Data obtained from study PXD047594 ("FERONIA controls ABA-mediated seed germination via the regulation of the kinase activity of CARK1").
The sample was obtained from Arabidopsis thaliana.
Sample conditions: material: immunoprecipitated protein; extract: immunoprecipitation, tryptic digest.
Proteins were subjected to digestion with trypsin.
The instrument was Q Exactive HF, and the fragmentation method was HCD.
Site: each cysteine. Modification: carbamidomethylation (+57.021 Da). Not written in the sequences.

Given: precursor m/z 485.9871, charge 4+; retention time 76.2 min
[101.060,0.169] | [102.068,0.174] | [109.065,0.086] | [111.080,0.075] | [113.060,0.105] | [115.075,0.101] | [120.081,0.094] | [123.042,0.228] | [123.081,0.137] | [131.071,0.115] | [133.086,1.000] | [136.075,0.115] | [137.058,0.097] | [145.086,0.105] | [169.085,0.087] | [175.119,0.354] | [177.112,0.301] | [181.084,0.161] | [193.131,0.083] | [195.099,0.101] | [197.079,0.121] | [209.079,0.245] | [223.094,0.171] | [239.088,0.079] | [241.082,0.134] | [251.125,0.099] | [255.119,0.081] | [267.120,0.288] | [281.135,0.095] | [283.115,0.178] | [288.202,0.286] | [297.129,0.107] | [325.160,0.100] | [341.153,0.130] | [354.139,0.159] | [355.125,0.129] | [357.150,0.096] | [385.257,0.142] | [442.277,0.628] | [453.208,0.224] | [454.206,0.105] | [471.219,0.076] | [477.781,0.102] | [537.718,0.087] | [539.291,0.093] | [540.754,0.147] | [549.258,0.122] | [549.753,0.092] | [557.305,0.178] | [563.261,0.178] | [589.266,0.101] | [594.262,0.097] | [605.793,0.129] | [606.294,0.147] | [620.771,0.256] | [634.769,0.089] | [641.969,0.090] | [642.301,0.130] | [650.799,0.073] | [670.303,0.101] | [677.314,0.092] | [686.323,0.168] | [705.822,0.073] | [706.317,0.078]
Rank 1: QENVVALLGYCVDGPLR and a potassium ion in place of a proton (+37.956 Da), position not fixed by the fragments - probable
Assigned peaks: [(136.075, "imm(Y)"), (175.119, "y1"), (193.131, "y3^2"), (241.082, "b2-NH3"), (288.202, "y2"), (354.139, "b3-H2O"), (355.125, "b3-NH3"), (385.257, "y3"), (442.277, "y4"), (453.208, "b4-H2O"), (471.219, "b4"), (537.718, "y9^2"), (594.262, "y10^2"), (642.301, "y11-NH3^2"), (650.799, "y11^2"), (677.314, "y6-NH3"), (686.323, "y12^2")]